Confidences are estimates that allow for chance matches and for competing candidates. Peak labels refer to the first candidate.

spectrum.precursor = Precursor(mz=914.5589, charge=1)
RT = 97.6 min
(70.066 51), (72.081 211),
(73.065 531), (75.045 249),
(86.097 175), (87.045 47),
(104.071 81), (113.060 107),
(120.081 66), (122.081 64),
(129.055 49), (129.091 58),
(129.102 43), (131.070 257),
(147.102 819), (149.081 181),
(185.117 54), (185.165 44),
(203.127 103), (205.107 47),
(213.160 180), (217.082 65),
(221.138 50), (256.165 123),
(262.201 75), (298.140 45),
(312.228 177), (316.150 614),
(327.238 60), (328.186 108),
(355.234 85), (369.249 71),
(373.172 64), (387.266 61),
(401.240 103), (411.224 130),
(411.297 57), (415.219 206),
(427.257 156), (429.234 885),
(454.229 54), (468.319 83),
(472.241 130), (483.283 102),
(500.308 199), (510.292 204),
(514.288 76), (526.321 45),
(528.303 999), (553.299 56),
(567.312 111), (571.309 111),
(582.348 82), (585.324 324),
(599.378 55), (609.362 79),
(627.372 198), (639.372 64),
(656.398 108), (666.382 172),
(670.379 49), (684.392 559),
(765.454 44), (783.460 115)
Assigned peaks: 217.08 b2, 316.15 b3, 429.23 b4, 528.30 b5, 627.37 b6, 684.39 b7, 783.46 b8, 213.16 y2-H2O, 369.25 y4-H2O, 411.22 b4-H2O, 510.29 b5-H2O, 609.36 b6-H2O, 666.38 b7-H2O, 765.45 b8-H2O, 401.24 a4, 500.31 a5, 599.38 a6, 656.40 a7, 256.17 internal VVG, 312.23 internal VLV, 328.19 internal DVL, 355.23 internal VVGV, 411.30 internal VLVV, 427.26 internal DVLV, 72.08 imm. V, 86.10 imm. L/I
Candidate sequences:
1) TDVLVVGVL | 99%
Elemental formula: C42H75N9O13
Monoisotopic mass: 913.5484 Da
Precursor error: +3.5 ppm
Matched intensity: 56%
Bond coverage: 7 of 8
Species: Homo sapiens
Observed mass: 913.552 Da
Order not shown by the fragments: T1-D2

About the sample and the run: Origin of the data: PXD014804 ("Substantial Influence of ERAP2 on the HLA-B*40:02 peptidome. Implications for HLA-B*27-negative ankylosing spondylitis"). The biological material was derived from Homo sapiens. HLA class I peptides immunopurified from 1x10^9 cells with W6/32 antibody, eluted with 1% TFA, 5 kDa filtered; Reprosil C18-Aqua capillary column, 180 min 7-40% acetonitrile gradient, Q Exactive Plus data-dependent MS/MS. No protease was added before measurement. The fragments were produced by HCD.